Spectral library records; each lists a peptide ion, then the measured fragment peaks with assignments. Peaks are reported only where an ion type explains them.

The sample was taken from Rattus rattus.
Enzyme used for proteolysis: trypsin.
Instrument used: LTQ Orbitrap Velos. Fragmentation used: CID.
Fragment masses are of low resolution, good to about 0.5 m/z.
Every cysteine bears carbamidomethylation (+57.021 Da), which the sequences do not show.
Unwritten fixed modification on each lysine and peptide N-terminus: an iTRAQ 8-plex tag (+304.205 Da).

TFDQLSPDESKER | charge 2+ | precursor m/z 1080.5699
1) 650.35,119 (b3-H2O)
2) 668.38,992 (b3)
3) 669.39,141 (b3 M+1)
4) 796.52,417 (b4)
5) 797.58,98 (b4 M+1)
6) 823.55,362 (y4)
7) 909.55,432 (b5)
8) 934.59,214 (y5-H2O)
9) 952.58,999 (y5)
10) 953.57,239 (y5 M+1)
11) 978.58,358 (b6-H2O)
12) 979.59,99 (b6-H2O M+1)
13) 996.55,292 (b6)
14) 997.70,105 (b6 M+1)
15) 1050.60,99 (y6-NH3)
16) 1164.60,979 (y7)
17) 1165.62,340 (y7 M+1)
18) 1208.61,438 (b8)
19) 1209.59,194 (b8 M+1)
20) 1251.64,761 (y8)
21) 1252.64,237 (y8 M+1)
22) 1337.64,147 (b9)
23) 1364.73,262 (y9)
24) 1365.73,99 (y9 M+1)
25) 1474.75,168 (y10-H2O)
26) 1492.79,494 (y10)
27) 1493.79,324 (y10 M+1)
28) 1607.75,197 (y11)
29) 1608.74,136 (y11 M+1)
30) 1754.81,276 (y12)
31) 1755.88,174 (y12 M+1)
32) 1838.84,120 (b11-H2O)
Assignment confidence: 99%

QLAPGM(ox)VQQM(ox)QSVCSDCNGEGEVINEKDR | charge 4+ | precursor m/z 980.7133
1) 433.37,135 (b1)
2) 546.39,161 (b2)
3) 617.46,642 (b3)
4) 618.46,120 (b3 M+1)
5) 711.15,95 (b10²⁺)
6) 912.44,127 (y13²⁺)
7) 918.60,72 (b6)
8) 1013.80,223 (y15²⁺)
9) 1093.73,999 (y16²⁺)
10) 1143.00,198 (y17²⁺)
11) 1145.69,172 (b8)
12) 1146.71,91 (b8 M+1)
13) 1186.46,130 (y18²⁺ or b18²⁺)
14) 1250.75,61 (y19²⁺)
15) 1273.71,72 (b9)
16) 1324.40,87 (y20²⁺)
Assignment confidence: 98%

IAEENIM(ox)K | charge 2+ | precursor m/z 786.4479
1) 390.40,176 (a1)
2) 418.38,999 (b1)
3) 451.39,438 (y1)
4) 489.37,607 (b2)
5) 598.42,234 (y2)
6) 618.43,413 (b3)
7) 729.60,197 (b4-H2O)
8) 747.49,383 (b4)
9) 825.58,180 (y4)
10) 861.53,394 (b5)
11) 954.61,174 (y5)
12) 974.65,567 (b6)
13) 975.65,221 (b6 M+1)
14) 1083.56,266 (y6)
15) 1121.67,299 (b7)
16) 1154.63,903 (y7)
17) 1155.62,430 (y7 M+1)
Assignment confidence: 99%

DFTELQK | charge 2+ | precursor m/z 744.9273
1) 420.33,999 (b1)
2) 421.34,107 (b1 M+1)
3) 451.40,439 (y1)
4) 539.40,130 (a2)
5) 562.38,168 (y2-NH3)
6) 567.34,215 (b2)
7) 579.42,113 (y2)
8) 650.43,134 (b3-H2O)
9) 668.45,151 (b3)
10) 692.56,359 (y3)
11) 797.52,495 (b4)
12) 798.49,138 (b4 M+1)
13) 821.61,208 (y4)
14) 910.60,292 (b5)
15) 911.63,138 (b5 M+1)
16) 922.67,306 (y5)
17) 1038.64,411 (b6)
18) 1039.65,217 (b6 M+1)
19) 1069.70,702 (y6)
20) 1070.72,357 (y6 M+1)
Assignment confidence: 99%

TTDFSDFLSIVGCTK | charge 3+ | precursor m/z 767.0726
1) 451.41,320 (y1)
2) 552.39,302 (y2)
3) 559.74,153 (b7²⁺)
4) 616.55,285 (b8²⁺)
5) 651.08,999 (b9-H2O²⁺)
6) 659.85,185 (b9²⁺)
7) 707.63,818 (b10-H2O²⁺)
8) 712.48,507 (y3)
9) 713.48,138 (y3 M+1)
10) 769.54,306 (y4)
11) 770.48,168 (y4 M+1)
12) 794.69,254 (b12²⁺)
13) 868.59,619 (y5)
14) 869.58,203 (y5 M+1)
15) 971.54,213 (b6)
16) 972.55,76 (b6 M+1)
17) 1118.57,224 (b7)
18) 1119.53,109 (b7 M+1)
19) 1231.54,163 (b8)
20) 1232.58,98 (b8 M+1)
21) 1318.60,85 (b9)
22) 1431.67,98 (b10)
23) 1432.66,70 (b10 M+1)
Assignment confidence: 99%